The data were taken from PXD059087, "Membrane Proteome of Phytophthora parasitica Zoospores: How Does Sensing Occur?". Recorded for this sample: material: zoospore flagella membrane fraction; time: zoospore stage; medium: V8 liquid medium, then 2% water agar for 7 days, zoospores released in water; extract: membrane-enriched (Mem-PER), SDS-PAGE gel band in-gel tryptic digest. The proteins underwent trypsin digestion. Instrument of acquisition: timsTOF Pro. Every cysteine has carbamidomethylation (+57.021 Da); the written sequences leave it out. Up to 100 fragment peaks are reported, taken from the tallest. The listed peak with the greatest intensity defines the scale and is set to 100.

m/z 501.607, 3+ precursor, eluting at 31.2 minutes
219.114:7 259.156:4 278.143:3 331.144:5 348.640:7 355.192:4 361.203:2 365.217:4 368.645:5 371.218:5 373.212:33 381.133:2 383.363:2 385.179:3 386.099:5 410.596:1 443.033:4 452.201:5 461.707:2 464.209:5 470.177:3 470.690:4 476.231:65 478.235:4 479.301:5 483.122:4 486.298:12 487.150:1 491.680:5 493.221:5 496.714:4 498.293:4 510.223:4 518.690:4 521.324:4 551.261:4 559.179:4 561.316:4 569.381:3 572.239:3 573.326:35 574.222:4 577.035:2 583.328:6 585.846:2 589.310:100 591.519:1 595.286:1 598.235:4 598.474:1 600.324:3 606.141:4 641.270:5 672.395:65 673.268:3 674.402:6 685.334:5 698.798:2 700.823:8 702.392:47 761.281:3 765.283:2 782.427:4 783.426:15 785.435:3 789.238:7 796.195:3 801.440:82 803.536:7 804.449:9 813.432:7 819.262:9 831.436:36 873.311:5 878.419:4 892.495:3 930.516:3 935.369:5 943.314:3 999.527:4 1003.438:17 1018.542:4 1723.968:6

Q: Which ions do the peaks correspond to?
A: 373.212 = y3 +PEK | 486.298 = y4 +L | 573.326 = y5 +S | 672.395 = y6 +V | 801.440 = y7 +E | 600.324 = y11^2 | 361.203 = b3 +RFG | 476.231 = b4 +D | 589.310 = b5 +L | 702.392 = b6 +I | 831.436 = b7 +E | 930.516 = b8 +V | 355.192 = y3-H2O | 783.426 = y7-H2O | 813.432 = b7-H2O | 999.527 = b9-H2O | 561.316 = a5 | 674.402 = a6

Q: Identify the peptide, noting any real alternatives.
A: RFGDLIEVSLPEK
Chance of being right: 90%
Next best: none found

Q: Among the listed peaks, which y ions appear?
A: y3, y4, y5, y6, y7 and y11.

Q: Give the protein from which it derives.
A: PX domain-containing protein (L914_04877, W2NRZ0), residues 52 to 64 (other genes whose proteins hold it: 2).